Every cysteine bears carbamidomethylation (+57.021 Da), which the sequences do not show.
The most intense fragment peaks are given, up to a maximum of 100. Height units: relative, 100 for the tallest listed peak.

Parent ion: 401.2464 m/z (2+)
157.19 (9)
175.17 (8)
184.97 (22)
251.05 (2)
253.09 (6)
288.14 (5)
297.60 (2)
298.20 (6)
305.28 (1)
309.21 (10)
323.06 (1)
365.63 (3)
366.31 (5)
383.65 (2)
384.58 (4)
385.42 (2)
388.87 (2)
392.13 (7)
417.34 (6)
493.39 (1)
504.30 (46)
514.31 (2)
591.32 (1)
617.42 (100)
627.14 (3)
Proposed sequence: ALISEIR
Posterior probability: 50%
Next best: ALLSELR, 50%
I/L variants: identical fragment masses.
Observed mass: 800.478 Da
Fragment assignments, taking the likeliest candidate: 157.19 [a2 or y1-H2O]; 175.17 [y1]; 184.97 [b2]; 288.14 [y2]; 298.20 [b3]; 309.21 [y5++]; 417.34 [y3]; 504.30 [y4]; 514.31 [b5]; 617.42 [y5]

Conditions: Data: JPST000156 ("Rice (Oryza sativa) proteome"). This one is from Oryza sativa. Experimental condition: material: undifferentiated cultured cells; extract: tryptic digest; fraction: IEF fraction 4. The digesting enzyme was trypsin. Measurements were performed with LTQ Orbitrap as the instrument. The fragment scans are low resolution (about ±0.5 m/z).